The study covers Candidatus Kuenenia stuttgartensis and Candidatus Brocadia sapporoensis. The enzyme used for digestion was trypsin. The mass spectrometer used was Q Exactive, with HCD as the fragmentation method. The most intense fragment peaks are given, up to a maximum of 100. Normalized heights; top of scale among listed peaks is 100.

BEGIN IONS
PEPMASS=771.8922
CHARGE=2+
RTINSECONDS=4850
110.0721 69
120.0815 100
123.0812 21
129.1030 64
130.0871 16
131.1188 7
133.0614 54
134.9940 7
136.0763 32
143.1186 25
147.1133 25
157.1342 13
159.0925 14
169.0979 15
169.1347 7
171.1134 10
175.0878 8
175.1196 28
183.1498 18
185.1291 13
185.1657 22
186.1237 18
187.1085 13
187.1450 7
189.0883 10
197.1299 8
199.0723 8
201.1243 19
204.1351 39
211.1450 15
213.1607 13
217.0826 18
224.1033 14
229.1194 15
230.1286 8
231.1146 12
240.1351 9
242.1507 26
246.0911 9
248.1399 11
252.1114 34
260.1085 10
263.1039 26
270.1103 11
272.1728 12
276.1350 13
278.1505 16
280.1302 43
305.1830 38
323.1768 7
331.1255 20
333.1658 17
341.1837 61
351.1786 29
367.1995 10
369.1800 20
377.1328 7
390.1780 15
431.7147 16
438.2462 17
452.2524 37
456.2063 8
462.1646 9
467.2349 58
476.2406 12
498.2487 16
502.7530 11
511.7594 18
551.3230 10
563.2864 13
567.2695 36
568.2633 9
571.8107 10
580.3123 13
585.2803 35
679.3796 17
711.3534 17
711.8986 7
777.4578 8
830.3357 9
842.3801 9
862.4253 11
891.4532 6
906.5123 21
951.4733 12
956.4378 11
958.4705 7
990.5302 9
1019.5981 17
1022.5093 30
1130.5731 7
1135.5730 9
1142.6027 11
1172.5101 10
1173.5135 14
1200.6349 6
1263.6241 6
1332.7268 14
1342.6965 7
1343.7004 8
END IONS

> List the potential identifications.
- HNVFSPPTAALQFN | 99%

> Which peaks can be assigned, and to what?
110.0721 is H immonium, 120.0815 is F immonium, 133.0614 is y1+, 252.1114 is b2+, 263.1039 is y2-NH3+, 280.1302 is y2+, 333.1658 is b3-H2O+, 341.1837 is internal PTAA, 351.1786 is b3+, 367.1995 is internal PPTA, 390.1780 is y3-H2O+, 431.7147 is b8-H2O++, 467.2349 is b9-H2O++, 476.2406 is b9++, 498.2487 is b4+, 502.7530 is b10-H2O++, 511.7594 is b10++, 551.3230 is internal PPTAAL, 567.2695 is b5-H2O+, 585.2803 is b5+, 862.4253 is b8-H2O+, 951.4733 is b9+, 1022.5093 is b10+

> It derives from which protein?
Rhamnogalacturonan lyase domain-containing protein (kustd1699, Q1PZD9, Kuenenia stuttgartiensis), residues 155 to 168; it is shared, with other genes numbering 2.